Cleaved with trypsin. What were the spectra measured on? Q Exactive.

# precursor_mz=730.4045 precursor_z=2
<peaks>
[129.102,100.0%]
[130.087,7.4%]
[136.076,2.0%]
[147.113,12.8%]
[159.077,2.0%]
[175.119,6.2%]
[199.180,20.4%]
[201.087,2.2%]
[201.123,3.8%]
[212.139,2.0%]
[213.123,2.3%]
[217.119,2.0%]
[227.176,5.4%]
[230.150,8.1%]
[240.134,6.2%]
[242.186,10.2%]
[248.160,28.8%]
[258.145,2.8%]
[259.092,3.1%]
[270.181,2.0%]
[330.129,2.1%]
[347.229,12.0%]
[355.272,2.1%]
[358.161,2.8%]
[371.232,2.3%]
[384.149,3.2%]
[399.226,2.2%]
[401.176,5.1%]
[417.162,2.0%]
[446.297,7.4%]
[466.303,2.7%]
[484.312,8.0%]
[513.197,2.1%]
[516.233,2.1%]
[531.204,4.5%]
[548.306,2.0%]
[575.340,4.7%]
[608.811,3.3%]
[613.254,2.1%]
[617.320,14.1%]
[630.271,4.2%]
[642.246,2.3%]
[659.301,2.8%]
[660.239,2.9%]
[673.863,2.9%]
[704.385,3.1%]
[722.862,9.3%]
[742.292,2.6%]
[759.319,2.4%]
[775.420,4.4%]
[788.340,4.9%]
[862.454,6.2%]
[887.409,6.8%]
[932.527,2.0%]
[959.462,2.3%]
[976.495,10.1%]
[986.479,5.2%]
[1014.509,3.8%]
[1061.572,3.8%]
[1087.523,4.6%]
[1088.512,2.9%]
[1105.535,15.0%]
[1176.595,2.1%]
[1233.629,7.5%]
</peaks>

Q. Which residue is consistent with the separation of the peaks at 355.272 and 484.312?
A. The spacing of 129.040 matches glutamate (E), whose residue mass is 129.043.

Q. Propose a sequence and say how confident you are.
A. ILKENSAEEVVTK (0.99)

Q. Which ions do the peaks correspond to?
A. 129.102 y1-H2O, 248.160 y2, 199.180 a2, 1105.535 y10, 617.320 y11(2+), 147.113 y1, 347.229 y3, 242.186 internal LK, 976.495 y9, 230.150 y2-H2O, 484.312 b4, 1233.629 y11, 446.297 y4, 130.087 y1-NH3, 862.454 y8, 240.134 internal KE-H2O, 227.176 b2, 575.340 y5, 1087.523 y10-H2O, 775.420 y7, 1014.509 b9, 201.123 internal VT, 608.811 y11-NH3(2+), 259.092 internal EE, 704.385 y6, 1088.512 y10-NH3, 673.863 y12(2+), 258.145 internal KE, 358.161 internal EEV, 466.303 b4-H2O, 959.462 y9-NH3, 371.232 internal LKE, 201.087 internal AE, 330.129 internal AEE, 355.272 b3, 417.162 internal SAEE, 159.077 internal SA

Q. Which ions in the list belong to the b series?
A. b2, b3, b4 and b9.

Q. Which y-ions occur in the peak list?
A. y1, y2, y3, y4, y5, y6, y7, y8, y9, y10, y11 and y12.